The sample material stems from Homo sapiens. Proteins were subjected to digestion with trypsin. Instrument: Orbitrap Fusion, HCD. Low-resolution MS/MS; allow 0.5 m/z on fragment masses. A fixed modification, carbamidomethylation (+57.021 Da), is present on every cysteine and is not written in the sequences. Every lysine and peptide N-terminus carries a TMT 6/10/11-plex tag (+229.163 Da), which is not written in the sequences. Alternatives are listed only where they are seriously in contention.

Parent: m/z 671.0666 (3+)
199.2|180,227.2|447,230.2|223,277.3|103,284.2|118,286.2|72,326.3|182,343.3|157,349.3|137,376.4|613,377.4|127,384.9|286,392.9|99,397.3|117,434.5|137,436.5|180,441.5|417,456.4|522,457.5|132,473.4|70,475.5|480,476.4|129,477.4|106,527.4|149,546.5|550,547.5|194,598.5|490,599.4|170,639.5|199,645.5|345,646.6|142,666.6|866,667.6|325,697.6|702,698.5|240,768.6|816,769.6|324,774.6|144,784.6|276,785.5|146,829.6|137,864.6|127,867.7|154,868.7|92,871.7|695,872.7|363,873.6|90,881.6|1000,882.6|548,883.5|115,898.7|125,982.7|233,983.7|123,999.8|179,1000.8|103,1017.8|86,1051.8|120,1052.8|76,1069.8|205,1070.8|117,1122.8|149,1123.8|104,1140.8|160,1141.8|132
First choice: PSLAVAVDSAPEVAVK
Est. probability: 0.99
Error: +0.6 ppm
Bond coverage: 13 of 15
Protein match: Pre-mRNA-processing factor 17 (CDC40, O60508)
Residues: 48-63
Species: Homo sapiens
Precursor neutral mass: 2010.178 Da
Order not shown by the fragments: P1-L3
Peak annotations: 376.4 y1, 475.5 y2, 546.5 y3, 645.5 y4, 774.6 y5, 871.7 y6, 436.5 y6^2+, 527.4 b3, 598.5 b4, 697.6 b5, 768.6 b6, 867.7 b7, 982.7 b8, 1069.8 b9, 1140.8 b10, 1051.8 b9-H2O, 377.4 y1 isotope, 476.4 y2 isotope, 547.5 y3 isotope, 599.4 b4 isotope, 646.6 y4 isotope, 698.5 b5 isotope, 769.6 b6 isotope, 868.7 b7 isotope, 872.7 y6 isotope, 983.7 b8 isotope, 1052.8 b9-H2O isotope, 1070.8 b9 isotope, 1141.8 b10 isotope